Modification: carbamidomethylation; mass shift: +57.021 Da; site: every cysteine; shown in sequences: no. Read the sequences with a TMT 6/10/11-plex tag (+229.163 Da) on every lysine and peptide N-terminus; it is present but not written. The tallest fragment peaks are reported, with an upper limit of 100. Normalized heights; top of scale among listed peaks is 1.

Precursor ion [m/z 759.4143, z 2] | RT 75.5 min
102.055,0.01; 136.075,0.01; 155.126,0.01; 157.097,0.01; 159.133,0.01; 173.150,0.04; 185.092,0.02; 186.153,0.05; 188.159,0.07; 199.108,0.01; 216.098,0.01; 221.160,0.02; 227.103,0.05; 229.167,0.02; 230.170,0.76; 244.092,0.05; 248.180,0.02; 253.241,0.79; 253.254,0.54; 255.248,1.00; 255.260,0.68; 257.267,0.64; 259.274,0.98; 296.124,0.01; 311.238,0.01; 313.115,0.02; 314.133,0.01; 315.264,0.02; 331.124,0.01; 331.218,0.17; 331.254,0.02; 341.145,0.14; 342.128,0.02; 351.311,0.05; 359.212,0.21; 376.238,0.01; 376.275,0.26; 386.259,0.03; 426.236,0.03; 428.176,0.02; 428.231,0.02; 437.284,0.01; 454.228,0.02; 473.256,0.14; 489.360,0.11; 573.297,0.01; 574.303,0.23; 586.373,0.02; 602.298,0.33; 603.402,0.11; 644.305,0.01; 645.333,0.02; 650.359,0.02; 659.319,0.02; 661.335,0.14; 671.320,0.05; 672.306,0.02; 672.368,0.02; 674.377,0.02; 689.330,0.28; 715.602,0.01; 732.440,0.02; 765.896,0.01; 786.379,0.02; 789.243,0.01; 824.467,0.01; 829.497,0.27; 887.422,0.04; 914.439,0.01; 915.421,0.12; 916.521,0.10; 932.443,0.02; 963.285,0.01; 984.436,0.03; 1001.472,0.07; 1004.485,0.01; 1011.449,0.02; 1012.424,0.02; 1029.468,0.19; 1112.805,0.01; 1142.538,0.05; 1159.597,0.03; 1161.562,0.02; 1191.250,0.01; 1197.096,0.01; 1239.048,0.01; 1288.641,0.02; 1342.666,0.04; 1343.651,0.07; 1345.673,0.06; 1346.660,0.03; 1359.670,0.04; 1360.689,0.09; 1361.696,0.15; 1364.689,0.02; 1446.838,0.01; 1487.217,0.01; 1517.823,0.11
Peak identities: 376.275 is y1, 489.360 is y2, 603.402 is y3, 732.440 is y4, 829.497 is y5, 916.521 is y6, 359.212 is b1, 473.256 is b2, 602.298 is b3, 689.330 is b4, 786.379 is b5, 915.421 is b6, 1029.468 is b7, 586.373 is y3-NH3, 671.320 is b4-H2O, 672.306 is b4-NH3, 1011.449 is b7-H2O, 331.218 is a1, 574.303 is a3, 661.335 is a4, 1001.472 is a7, 1517.823 is precursor, 296.124 is internal ESP-H2O, 313.115 is internal NES-H2O, 314.133 is internal ESP, 331.124 is internal NES, 341.145 is internal PEN, 428.176 is internal NESP, 454.228 is internal PENI, 102.055 is immonium E, 230.170 is tag ion
Best hit: ENESPENIK, very strong, 99%
Mods: only the fixed ones
Intensity explained: 39%
Protein match: Molecular chaperone DnaK (MGAL_10B029984, A0A8B6FW92)
Taxon: Mytilus galloprovincialis
Observed mass: 1516.814 Da

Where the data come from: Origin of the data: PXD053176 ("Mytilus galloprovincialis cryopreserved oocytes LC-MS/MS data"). Source organism: Mytilus galloprovincialis. Experimental condition: material: oocytes; multiplexed conditions: seawater control, DMSO 1.5 M, ethylene glycol 1.5 M, each cryoprotectant with flash freezing or monitored slow freezing; fraction: 1. Digestion protease: trypsin. Acquisition instrument: LTQ Orbitrap Elite.